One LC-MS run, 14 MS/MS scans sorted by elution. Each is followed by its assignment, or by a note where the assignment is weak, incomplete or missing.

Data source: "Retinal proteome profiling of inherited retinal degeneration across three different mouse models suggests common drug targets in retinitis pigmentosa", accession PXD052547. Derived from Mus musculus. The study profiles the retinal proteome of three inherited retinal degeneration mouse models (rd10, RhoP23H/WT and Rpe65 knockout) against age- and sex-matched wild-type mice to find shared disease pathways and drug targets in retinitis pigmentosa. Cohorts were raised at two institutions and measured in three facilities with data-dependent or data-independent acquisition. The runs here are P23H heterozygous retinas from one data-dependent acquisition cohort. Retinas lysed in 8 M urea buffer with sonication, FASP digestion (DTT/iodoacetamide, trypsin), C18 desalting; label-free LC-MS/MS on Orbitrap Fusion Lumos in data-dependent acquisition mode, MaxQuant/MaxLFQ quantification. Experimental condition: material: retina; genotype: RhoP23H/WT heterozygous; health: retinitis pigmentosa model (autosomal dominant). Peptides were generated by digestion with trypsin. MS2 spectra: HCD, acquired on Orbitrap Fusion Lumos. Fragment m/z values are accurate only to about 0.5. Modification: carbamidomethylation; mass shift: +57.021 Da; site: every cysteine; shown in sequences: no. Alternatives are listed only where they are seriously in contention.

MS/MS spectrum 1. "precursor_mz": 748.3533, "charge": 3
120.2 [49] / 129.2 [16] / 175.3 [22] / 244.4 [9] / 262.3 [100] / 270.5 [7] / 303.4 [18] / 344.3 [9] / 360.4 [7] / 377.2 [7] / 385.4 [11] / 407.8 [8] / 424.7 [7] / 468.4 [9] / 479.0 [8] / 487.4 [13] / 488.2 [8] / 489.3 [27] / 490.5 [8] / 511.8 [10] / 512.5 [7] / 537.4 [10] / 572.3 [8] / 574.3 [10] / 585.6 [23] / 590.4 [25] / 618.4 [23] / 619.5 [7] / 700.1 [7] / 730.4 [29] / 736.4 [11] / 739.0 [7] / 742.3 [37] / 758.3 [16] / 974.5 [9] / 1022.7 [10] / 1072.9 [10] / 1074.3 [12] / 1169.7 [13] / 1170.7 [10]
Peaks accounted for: 175.3 (y1); 303.4 (y2); 618.4 (y5); 424.7 (y7++); 468.4 (y8++); 1022.7 (y9); 511.8 (y9++); 1169.7 (y10); 360.4 (b4); 590.4 (b6); 344.3 (b7++); 758.3 (b8); 974.5 (b10); 537.4 (b11++); 572.3 (b6-H2O); 479.0 (b10-H2O++); 489.3 (y4 or b5); 585.6 (y10++ or y16+++); 730.4 (y6-NH3 or a8); 742.3 (precursor-H2O+++); 120.2 (F immonium); 619.5 (y5 iso1); 1170.7 (y10 iso1)
First choice: KGSSETPATDVFSSTEEGEKR selected as M+1
Confidence in the match: 90%
Not ruled out: n/a
Protein match: 26S proteasome non-ATPase regulatory subunit 12 (Psmd12, Q9D8W5) | Residues: 330-350

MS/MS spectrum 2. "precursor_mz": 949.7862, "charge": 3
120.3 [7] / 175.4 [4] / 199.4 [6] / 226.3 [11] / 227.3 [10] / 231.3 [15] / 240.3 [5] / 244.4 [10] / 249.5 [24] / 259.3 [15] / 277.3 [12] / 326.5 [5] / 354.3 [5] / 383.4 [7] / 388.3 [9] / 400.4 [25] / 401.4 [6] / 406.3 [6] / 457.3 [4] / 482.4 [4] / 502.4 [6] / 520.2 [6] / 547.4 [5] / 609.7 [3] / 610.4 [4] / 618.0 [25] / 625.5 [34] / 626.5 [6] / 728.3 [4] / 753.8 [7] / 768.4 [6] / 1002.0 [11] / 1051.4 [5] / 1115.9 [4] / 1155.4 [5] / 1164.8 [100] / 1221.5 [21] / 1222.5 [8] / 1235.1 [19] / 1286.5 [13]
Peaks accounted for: 175.4 (y1); 400.4 (y3); 625.5 (y5); 618.0 (y10++); 1002.0 (y16++); 1164.8 (y19++); 1221.5 (y20++); 1286.5 (y21++); 277.3 (b2); 406.3 (b3); 520.2 (b4); 383.4 (y3-NH3); 259.3 (b2-H2O); 388.3 (b3-H2O); 502.4 (b4-H2O); 120.3 (F immonium); 401.4 (y3 iso1); 626.5 (y5 iso1)
First choice: EFENPEVPREEQQ[+0.9840]PQQQQPQPQR
Confidence in the match: 45%
Not ruled out: EFENPEVPREEQ[+0.9840]QPQQQQPQPQR 35%; EFENPEVPREEQQPQQQ[+0.9840]QPQPQR 5%
Protein match: Double-strand-break repair protein rad21 homolog (Rad21, Q61550) | Residues: 419-441

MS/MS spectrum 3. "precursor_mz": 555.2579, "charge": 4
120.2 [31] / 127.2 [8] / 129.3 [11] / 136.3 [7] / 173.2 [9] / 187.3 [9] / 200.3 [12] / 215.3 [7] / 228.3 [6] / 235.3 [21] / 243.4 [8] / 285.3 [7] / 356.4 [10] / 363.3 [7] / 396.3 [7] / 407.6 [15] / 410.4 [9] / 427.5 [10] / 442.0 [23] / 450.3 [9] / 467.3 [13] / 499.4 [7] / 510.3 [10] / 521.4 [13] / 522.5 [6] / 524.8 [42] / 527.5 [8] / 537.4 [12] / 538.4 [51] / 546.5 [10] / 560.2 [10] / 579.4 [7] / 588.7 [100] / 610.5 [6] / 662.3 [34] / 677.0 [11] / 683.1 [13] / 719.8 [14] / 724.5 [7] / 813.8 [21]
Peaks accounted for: 524.8 (y9++); 560.2 (y10++); 588.7 (y11++); 662.3 (y12++); 442.0 (y12+++); 719.8 (y13++); 173.2 (b2); 579.4 (b5); 120.2 (F immonium); 136.3 (Y immonium)
First choice: GDYKDNSDFGAPHPQVQ[+0.9840]SVR
Confidence in the match: 35%
Not ruled out: GDYKDNSDFGAPHPQ[+0.9840]VQSVR 10%

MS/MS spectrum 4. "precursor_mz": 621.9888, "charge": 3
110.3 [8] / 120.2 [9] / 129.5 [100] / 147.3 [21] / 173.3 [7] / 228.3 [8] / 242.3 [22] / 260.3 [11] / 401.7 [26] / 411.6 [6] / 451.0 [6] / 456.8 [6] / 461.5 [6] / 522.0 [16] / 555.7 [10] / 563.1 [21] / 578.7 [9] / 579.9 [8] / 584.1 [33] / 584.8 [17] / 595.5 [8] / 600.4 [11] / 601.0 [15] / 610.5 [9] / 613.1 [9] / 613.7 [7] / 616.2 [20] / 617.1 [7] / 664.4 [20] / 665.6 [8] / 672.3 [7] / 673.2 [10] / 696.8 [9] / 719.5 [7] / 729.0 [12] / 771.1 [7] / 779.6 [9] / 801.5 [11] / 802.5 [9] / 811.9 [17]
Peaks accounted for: 147.3 (y1); 260.3 (y2); 664.4 (y6); 801.5 (y7); 522.0 (y9++); 584.1 (y15+++); 242.3 (b2); 600.4 (b10++); 672.3 (b12++); 729.0 (b13++); 110.3 (H immonium); 120.2 (F immonium); 665.6 (y6 iso1)
First choice: LKGEM[+15.9949]MDLQHGSLFLK selected as M+1
Confidence in the match: 85%
Not ruled out: n/a
Protein match: L-lactate dehydrogenase A chain (Ldha, P06151) | Residues: 58-73

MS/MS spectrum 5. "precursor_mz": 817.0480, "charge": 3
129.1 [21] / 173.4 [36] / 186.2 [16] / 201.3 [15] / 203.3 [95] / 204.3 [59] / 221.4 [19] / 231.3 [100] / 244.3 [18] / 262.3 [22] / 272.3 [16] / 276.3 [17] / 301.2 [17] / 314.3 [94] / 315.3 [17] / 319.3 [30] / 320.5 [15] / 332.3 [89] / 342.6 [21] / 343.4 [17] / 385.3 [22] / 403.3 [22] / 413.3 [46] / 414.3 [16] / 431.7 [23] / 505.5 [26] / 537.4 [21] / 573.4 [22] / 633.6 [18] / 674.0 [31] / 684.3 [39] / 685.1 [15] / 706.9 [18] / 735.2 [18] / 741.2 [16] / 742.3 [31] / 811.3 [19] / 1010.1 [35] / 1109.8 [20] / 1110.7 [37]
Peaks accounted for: 204.3 (y2); 319.3 (y3); 505.5 (y4); 684.3 (y12++); 1109.8 (y19++); 231.3 (b2); 332.3 (b3); 186.2 (y2-H2O); 314.3 (b3-H2O); 573.4 (b5-H2O); 203.3 (a2); 413.3 (b4-H2O or y10+++)
First choice: TETVCTFQDGALVQHQQWDGK selected as M+1
Confidence in the match: 70%
Not ruled out: TETVCTFQDGALVQ[+0.9840]HQQWDGK 5%; TETVCTFQDGALVQHQ[+0.9840]QWDGK 5%
Protein match: Fatty acid-binding protein 5 (Fabp5, Q05816) | Residues: 83-103

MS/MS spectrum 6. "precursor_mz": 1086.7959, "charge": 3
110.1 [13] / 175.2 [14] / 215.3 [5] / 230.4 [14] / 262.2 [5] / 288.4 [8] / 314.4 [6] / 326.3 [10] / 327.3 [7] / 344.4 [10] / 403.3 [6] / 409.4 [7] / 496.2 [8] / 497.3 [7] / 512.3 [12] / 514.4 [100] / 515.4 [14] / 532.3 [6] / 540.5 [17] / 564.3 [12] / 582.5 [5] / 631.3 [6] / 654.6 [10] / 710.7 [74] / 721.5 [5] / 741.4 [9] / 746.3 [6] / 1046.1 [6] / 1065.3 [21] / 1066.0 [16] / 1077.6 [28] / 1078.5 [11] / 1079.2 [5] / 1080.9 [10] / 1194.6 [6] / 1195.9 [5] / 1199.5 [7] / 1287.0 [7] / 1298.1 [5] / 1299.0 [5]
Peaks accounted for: 262.2 (y2); 409.4 (y3); 496.2 (y4); 654.6 (y6); 741.4 (y7); 403.3 (b4); 540.5 (b5); 344.4 (b6++); 215.3 (b2-H2O); 314.4 (b3-H2O); 512.3 (a5); 1080.9 (precursor-H2O+++); 110.1 (H immonium)
First choice: MTVAHM[+15.9949]WFDNQIHEADTTEDQSGTSFDK selected as M+1
Confidence in the match: 45%
Not ruled out: MTVAHM[+15.9949]WFDN[+0.9840]QIHEADTTEDQSGTSFDK 20%; MTVAHM[+15.9949]WFDNQ[+0.9840]IHEADTTEDQSGTSFDK 15%; MTVAHM[+15.9949]WFDNQIHEADTTEDQ[+0.9840]SGTSFDK 5%
Protein match: Sodium/potassium-transporting ATPase subunit alpha-3 (Atp1a3, Q6PIC6) | Residues: 376-403

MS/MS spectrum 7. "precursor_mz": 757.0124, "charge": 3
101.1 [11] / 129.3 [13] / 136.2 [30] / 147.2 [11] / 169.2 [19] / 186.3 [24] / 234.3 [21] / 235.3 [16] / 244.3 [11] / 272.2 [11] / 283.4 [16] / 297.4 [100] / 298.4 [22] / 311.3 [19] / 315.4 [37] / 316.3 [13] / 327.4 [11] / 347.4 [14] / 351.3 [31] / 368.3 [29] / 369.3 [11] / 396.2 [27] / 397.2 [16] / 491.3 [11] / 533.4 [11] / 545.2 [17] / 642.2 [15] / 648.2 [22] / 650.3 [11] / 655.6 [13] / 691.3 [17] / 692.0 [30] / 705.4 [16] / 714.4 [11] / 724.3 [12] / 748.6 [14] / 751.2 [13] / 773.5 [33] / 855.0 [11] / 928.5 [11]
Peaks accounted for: 147.2 (y1); 234.3 (y2); 347.4 (y3); 315.4 (b3); 724.3 (b6); 748.6 (y6-H2O); 169.2 (b2-H2O); 297.4 (b3-H2O); 396.2 (b4-H2O); 751.2 (precursor-H2O+++); 136.2 (Y immonium)
First choice: EGQVFYYAEDYHQQYLSK selected as M+1
Confidence in the match: 50%
Not ruled out: EGQVFYYAEDYHQ[+0.9840]QYLSK 15%; EGQVFYYAEDYHQQ[+0.9840]YLSK 15%

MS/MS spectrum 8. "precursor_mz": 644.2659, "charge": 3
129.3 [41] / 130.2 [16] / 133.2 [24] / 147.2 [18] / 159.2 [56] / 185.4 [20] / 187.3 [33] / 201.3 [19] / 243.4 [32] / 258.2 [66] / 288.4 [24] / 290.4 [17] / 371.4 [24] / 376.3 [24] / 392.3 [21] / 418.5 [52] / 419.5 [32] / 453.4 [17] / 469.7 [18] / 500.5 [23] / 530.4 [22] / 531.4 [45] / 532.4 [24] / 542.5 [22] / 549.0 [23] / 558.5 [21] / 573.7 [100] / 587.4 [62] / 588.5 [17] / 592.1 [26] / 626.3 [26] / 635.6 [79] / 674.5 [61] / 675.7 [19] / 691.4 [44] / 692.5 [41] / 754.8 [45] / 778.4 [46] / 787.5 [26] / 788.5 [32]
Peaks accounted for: 290.4 (y2); 418.5 (y3); 531.4 (y4); 691.4 (y5); 778.4 (y6); 592.1 (y9++); 635.6 (y10++); 288.4 (b3); 530.4 (b5-H2O); 129.3 (a2)
First choice: GVMMELSEDCSCIQDR selected as M+1
Confidence in the match: 90%
Not ruled out: n/a
Protein match: Gamma-crystallin C (Crygc, Q61597) | Residues: 100-115

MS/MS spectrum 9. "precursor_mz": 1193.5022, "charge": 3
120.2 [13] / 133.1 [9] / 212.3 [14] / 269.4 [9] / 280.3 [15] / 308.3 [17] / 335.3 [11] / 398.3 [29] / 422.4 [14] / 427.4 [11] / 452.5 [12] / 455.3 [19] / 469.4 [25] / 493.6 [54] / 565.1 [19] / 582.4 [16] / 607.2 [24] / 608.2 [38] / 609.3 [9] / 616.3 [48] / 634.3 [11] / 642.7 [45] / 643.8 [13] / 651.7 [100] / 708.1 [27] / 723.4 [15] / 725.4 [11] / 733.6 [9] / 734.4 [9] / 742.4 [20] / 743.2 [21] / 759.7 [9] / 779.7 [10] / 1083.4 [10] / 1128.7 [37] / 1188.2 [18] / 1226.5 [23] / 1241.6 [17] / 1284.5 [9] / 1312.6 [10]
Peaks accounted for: 335.3 (y2); 422.4 (y3); 493.6 (y4); 608.2 (y5); 723.4 (y6); 1128.7 (y10); 565.1 (y10++); 1241.6 (y11); 1312.6 (y12); 616.3 (b11++); 651.7 (b12++); 1226.5 (b22++); 120.2 (F immonium); 609.3 (y5 iso1)
First choice: QTFTGHESDIN[+0.9840]AICFFPNGEAICTGSDDASCR
Confidence in the match: 50%
Not ruled out: QTFTGHESDINAICFFPN[+0.9840]GEAICTGSDDASCR 20%; Q[+0.9840]TFTGHESDINAICFFPNGEAICTGSDDASCR 5%

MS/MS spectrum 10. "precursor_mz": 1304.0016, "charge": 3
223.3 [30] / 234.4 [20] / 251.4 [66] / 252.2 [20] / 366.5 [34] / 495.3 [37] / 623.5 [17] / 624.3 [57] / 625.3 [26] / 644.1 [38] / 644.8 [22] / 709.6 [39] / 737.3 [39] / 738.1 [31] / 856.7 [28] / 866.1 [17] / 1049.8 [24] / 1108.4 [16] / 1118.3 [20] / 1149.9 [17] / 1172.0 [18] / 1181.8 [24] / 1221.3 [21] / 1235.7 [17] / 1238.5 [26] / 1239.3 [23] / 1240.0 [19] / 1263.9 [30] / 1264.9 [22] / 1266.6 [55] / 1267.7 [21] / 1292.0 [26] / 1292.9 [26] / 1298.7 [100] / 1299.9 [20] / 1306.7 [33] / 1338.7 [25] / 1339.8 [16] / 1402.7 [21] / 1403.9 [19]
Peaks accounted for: 856.7 (y8); 1118.3 (y20++); 1338.7 (y24++); 1402.7 (y25++); 1266.6 (y33+++); 251.4 (b2); 366.5 (b3); 495.3 (b4); 624.3 (b5); 737.3 (b6); 1235.7 (b10); 1306.7 (b11); 1149.9 (b19++); 1263.9 (b21++); 223.3 (a2); 625.3 (b5 iso1)
First choice: LHDEEIQELQAQIQEQHVQ[+0.9840]IDVDVSKPDLTAALR
Confidence in the match: 25%
Not ruled out: LHDEEIQELQAQIQEQ[+0.9840]HVQIDVDVSKPDLTAALR 25%; LHDEEIQELQAQIQ[+0.9840]EQHVQIDVDVSKPDLTAALR 10%; LHDEEIQELQAQ[+0.9840]IQEQHVQIDVDVSKPDLTAALR 10%

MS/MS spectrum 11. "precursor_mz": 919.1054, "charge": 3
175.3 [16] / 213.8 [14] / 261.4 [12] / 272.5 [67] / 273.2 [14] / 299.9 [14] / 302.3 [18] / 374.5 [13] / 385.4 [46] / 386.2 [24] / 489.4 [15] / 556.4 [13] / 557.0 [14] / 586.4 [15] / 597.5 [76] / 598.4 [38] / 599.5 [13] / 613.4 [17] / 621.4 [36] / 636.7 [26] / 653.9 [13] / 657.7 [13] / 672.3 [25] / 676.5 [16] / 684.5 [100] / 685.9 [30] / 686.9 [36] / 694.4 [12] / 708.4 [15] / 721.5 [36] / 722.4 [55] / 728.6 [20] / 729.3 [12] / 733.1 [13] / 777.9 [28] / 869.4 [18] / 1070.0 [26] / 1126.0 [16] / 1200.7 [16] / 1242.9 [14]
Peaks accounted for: 175.3 (y1); 272.5 (y2); 385.4 (y3); 597.5 (y5); 684.5 (y6); 1200.7 (y11); 657.7 (y12++); 1070.0 (y20++); 302.3 (b3); 621.4 (b12++); 685.9 (b13++); 721.5 (b14++); 777.9 (b15++); 598.4 (y5 iso1)
First choice: VSDDTVMHLATAEALMEAGQSPDLPR selected as M+1
Confidence in the match: 90%
Not ruled out: n/a
Protein match: ADP-ribosylhydrolase ARH1 (Adprh, P54923) | Residues: 58-83

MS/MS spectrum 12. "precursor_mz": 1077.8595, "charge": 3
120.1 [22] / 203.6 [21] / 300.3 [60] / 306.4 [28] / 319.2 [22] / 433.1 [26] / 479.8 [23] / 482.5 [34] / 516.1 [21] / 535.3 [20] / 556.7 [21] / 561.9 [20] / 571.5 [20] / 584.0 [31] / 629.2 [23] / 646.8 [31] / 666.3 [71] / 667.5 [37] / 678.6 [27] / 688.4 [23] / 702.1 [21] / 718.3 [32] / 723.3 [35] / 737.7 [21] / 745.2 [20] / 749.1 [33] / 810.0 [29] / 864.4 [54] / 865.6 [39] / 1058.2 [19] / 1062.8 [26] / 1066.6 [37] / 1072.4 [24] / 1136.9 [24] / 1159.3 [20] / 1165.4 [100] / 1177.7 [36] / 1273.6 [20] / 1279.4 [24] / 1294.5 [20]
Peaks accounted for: 319.2 (y3); 666.3 (y6); 864.4 (y8); 433.1 (y8++); 482.5 (y9++); 1136.9 (y21++); 300.3 (b3); 718.3 (b7); 723.3 (b15++); 629.2 (b6-H2O); 1165.4 (y11 or y22++); 120.1 (F immonium); 667.5 (y6 iso1)
First choice: EGLLSM[+15.9949]ANAGPNTN[+0.9840]GSQFFITTVPTPHLDGK
Confidence in the match: 55%
Not ruled out: EGLLSM[+15.9949]ANAGPN[+0.9840]TNGSQFFITTVPTPHLDGK 10%; EGLLSM[+15.9949]ANAGPNTNGSQ[+0.9840]FFITTVPTPHLDGK 5%; EGLLSM[+15.9949]AN[+0.9840]AGPNTNGSQFFITTVPTPHLDGK 5%

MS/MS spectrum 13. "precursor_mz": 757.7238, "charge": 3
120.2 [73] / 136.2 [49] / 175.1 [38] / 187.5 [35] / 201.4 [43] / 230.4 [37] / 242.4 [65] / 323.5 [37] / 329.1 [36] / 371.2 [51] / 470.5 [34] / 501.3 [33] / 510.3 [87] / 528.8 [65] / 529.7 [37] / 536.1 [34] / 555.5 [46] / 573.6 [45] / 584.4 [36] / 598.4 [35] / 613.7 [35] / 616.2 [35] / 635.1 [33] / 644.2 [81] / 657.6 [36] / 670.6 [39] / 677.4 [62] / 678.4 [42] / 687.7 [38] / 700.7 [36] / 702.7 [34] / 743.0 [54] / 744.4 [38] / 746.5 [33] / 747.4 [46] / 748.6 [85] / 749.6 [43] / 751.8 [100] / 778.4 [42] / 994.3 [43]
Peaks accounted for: 175.1 (y1); 329.1 (y3); 584.4 (b5); 528.8 (b9++); 778.4 (b14++); 751.8 (precursor-H2O+++)
First choice: LQTLKQNTESPRASADNSPGR selected as M+1
Confidence in the match: 10%
Not ruled out: WWQVRGLPPSSATGLCSRGR 10%; SVLKAIEQADLLQEEDESPR selected as M+1 10%

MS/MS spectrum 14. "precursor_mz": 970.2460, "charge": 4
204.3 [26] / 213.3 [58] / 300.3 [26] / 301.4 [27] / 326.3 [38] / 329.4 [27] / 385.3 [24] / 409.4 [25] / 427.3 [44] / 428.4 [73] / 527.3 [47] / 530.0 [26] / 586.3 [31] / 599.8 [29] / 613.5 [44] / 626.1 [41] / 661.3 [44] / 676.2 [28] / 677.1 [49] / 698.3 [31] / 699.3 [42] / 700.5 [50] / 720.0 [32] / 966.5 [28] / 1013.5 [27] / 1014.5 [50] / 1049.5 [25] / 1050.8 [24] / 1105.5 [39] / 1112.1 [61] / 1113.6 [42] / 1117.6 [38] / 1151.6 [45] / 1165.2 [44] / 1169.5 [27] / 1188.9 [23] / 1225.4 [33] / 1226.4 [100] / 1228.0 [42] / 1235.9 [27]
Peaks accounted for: 204.3 (y2); 661.3 (y6); 1014.5 (y18++); 1049.5 (y19++); 700.5 (y19+++); 1113.6 (y20++); 300.3 (b3); 428.4 (b4); 527.3 (b5); 613.5 (b12++); 1225.4 (b34+++ or b12)
First choice: VAEQVGIDKGDIPDLTQAPSSLMETLEQHLNTLEGK selected as M+1
Confidence in the match: 75%
Not ruled out: VAEQVGIDKGDIPDLTQAPSSLMETLEQ[+0.9840]HLNTLEGK 10%
Protein match: Clathrin coat assembly protein AP180 (Snap91, Q61548) | Residues: 253-288